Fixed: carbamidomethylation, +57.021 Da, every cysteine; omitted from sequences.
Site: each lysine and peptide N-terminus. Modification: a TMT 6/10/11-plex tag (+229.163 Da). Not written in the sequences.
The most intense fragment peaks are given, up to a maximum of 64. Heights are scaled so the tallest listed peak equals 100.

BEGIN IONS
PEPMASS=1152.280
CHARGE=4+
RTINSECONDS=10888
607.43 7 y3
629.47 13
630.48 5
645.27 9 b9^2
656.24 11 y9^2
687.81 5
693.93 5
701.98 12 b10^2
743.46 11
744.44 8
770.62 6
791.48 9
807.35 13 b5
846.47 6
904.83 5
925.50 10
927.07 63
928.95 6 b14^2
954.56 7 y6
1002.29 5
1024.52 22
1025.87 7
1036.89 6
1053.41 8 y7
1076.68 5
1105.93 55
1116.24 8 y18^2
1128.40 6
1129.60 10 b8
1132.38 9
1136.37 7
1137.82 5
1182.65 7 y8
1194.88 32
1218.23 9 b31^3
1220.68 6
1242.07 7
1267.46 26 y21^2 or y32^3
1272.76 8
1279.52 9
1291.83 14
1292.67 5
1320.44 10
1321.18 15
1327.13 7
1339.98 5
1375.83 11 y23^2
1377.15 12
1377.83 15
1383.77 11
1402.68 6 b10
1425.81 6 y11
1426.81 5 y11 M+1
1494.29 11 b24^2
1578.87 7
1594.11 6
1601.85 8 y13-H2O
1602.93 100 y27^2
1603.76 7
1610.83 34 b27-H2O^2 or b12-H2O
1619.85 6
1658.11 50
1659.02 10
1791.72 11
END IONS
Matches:
1. VSM[Oxidation]EDAHNCIPELDSETAMFSVYDGHGGEEVALYCAK [90%]
PTMs: oxidation on M3
Formula: C191[13C]8H303N47[15N]2O68S4
Share of listed intensity explained: 38%
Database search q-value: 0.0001
Organism: Homo sapiens
Neutral mass: 4605.091 Da

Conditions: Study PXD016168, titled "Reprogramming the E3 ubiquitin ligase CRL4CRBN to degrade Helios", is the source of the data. The sample under study is from Homo sapiens. Sample details: run type: fraction series; strain: Jurkat; material: cells; health: T-cell acute lymphoblastic leukemia cell line; time: 4 hours; tmt channels: vehicle (DMSO) x3, ALV1 1 µM, ALV2 1 µM; fraction: 21. Proteolysis: trypsin. Instrument: Orbitrap Fusion Lumos; fragmentation: CID. Low-resolution MS/MS; allow 0.5 m/z on fragment masses.